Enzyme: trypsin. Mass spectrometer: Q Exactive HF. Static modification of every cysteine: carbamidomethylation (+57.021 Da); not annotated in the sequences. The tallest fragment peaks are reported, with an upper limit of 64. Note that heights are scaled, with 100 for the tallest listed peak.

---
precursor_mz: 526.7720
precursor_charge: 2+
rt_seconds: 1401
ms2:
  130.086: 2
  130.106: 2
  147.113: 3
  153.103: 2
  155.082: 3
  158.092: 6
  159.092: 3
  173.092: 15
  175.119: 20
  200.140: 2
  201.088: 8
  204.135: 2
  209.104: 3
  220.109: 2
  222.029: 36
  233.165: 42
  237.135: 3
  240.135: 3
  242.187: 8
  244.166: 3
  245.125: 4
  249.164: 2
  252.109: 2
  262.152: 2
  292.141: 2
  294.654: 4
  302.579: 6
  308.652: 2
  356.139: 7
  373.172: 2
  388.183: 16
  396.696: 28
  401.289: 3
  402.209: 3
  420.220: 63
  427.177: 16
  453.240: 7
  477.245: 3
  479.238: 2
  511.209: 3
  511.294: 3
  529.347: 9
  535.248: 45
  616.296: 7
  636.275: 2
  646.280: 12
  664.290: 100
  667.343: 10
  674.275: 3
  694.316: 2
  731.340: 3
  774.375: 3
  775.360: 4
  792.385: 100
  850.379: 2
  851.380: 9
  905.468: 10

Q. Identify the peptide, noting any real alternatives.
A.
- FLKEDSASR (confidence 0.99)

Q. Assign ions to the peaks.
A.
y1-NH3 158.092
y1 175.119
a2 233.165
internal LK 242.187
y2-NH3 245.125
y2 262.152
b5-NH3(2+) 308.652
internal KED 373.172
y7-NH3(2+) 388.183
y7(2+) 396.696
y4-H2O 402.209
y4 420.220
y8(2+) 453.240
y5 535.248
b5-NH3 616.296
y6-H2O 646.280
y6 664.290
b7-NH3 774.375
y7-NH3 775.360
y7 792.385
y8 905.468

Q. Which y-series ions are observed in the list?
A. y1, y2, y4, y5, y6, y7 and y8.

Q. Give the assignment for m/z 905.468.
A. The identity of the m/z 905.468 peak is y8: the last 8 residues (LKEDSASR), charge 1+.